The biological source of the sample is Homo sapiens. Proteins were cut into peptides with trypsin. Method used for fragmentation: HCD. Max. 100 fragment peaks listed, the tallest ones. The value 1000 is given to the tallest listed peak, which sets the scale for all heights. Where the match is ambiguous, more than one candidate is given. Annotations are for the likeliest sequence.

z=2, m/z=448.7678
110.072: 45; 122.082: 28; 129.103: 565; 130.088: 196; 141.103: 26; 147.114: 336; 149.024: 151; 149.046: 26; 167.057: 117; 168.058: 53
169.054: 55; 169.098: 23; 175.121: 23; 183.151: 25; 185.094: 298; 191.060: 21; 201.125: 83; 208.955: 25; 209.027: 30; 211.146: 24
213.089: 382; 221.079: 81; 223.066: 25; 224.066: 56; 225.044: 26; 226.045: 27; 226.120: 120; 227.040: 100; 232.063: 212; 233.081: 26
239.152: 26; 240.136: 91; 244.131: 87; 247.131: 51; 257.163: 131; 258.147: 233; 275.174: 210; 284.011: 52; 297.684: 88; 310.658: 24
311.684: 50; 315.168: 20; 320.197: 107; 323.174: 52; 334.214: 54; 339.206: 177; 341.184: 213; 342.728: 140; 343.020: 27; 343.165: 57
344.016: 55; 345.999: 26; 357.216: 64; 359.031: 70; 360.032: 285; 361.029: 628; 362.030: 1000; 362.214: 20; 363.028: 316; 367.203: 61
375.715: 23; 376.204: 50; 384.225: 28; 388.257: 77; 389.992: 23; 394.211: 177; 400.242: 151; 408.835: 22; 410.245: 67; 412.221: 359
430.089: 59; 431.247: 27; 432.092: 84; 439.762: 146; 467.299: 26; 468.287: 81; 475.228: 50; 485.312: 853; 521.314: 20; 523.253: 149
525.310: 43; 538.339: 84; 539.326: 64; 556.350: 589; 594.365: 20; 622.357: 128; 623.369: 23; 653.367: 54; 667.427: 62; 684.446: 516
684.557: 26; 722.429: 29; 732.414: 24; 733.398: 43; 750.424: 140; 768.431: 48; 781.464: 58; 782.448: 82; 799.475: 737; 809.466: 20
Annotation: 147.11 (y1) | 275.17 (y2) | 388.26 (y3) | 485.31 (y4) | 556.35 (y5) | 684.45 (y6) | 342.73 (y6²⁺) | 799.48 (y7) | 400.24 (y7²⁺) | 213.09 (b2) | 341.18 (b3) | 412.22 (b4) | 622.36 (b6) | 311.68 (b6²⁺) | 750.42 (b7) | 375.72 (b7²⁺) | 129.10 (y1-H2O) | 130.09 (y1-NH3) | 257.16 (y2-H2O) | 258.15 (y2-NH3) | 467.30 (y4-H2O) | 468.29 (y4-NH3) | 539.33 (y5-NH3) | 334.21 (y6-NH3²⁺) | 781.46 (y7-H2O) | 782.45 (y7-NH3) | 323.17 (b3-H2O) | 394.21 (b4-H2O) | 732.41 (b7-H2O) | 733.40 (b7-NH3) | 367.20 (b7-NH3²⁺) | 185.09 (a2) | 384.23 (a4) | 594.37 (a6) | 722.43 (a7) | 439.76 (prec-H2O²⁺) | 141.10 (AP-CO internal) | 169.10 (AP internal) | 183.15 (PL-CO internal) | 211.15 (PL internal) | 244.13 (DK internal) | 315.17 (DKA internal) | 339.21 (PLQ internal) | 410.25 (APLQ internal)
Assignment: PDKAPLQK - 99%
Modified residues: none
Formula: C40H69N11O12
Theoretical neutral mass: 895.5127 Da
From protein: Semaphorin-7A (SEMA7A, O75326)
Residues: 546-553
Observed mass: 895.521 Da
Order not fixed by the main ion series: none